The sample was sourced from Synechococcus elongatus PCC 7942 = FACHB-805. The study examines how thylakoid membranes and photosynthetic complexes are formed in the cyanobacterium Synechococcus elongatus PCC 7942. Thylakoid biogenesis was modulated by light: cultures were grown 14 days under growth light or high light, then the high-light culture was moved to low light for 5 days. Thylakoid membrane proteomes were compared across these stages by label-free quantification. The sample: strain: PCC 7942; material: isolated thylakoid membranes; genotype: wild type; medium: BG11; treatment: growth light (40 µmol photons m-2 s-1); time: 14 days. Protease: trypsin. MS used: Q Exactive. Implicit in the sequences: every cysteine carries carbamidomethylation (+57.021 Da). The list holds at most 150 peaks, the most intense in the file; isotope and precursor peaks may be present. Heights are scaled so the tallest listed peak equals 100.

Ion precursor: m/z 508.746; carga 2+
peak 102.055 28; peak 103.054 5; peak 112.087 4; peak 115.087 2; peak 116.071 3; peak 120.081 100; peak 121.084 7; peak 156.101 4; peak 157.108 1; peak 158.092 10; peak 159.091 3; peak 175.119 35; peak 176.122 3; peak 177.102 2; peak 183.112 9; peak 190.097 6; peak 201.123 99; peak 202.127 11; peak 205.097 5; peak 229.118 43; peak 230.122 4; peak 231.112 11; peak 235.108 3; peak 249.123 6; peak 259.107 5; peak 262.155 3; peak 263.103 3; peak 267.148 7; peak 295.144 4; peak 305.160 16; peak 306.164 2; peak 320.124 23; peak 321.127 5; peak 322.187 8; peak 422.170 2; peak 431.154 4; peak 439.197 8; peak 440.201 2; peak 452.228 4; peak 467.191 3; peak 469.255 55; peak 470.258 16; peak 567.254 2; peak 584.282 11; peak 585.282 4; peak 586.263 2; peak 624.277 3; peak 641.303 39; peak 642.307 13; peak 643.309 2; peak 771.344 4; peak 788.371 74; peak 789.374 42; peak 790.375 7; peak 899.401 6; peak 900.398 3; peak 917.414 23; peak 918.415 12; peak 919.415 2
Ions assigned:
ion	m/z
y1 +R	175.119
y2 +F	322.187
y3 +F	469.255
y4 +D	584.282
y5 +G	641.303
y6 +F	788.371
y7 +E	917.414
b2 +VE	229.118
y1-H2O	157.108
y1-NH3	158.092
y2-NH3	305.160
y3-NH3	452.228
y4-NH3	567.254
y5-NH3	624.277
y6-NH3	771.344
y7-H2O	899.401
a2	201.123
internal FG-CO	177.102
internal FG	205.097
internal DF-CO	235.108
internal DF	263.103
internal FF-CO	267.148
internal FF	295.144
internal FGD	320.124
internal FGDF	467.191
imm(E)	102.055
imm(R-NH3)	112.087
imm(F)	120.081
imm(F) M+1	121.084
y1 M+1	176.122
a2 M+1	202.127
b2 M+1	230.122
y2-NH3 M+1	306.164
internal FGD M+1	321.127
y3 M+1	470.258
y4 M+1	585.282
y5 M+1	642.307
y5 M+2	643.309
y6 M+1	789.374
y6 M+2	790.375
y7-H2O M+1	900.398
y7 M+1	918.415
y7 M+2	919.415
Sequences that fit:
  VEFGDFFR: 99%
Share of listed intensity explained: 91%; Residues the ladder does not order: none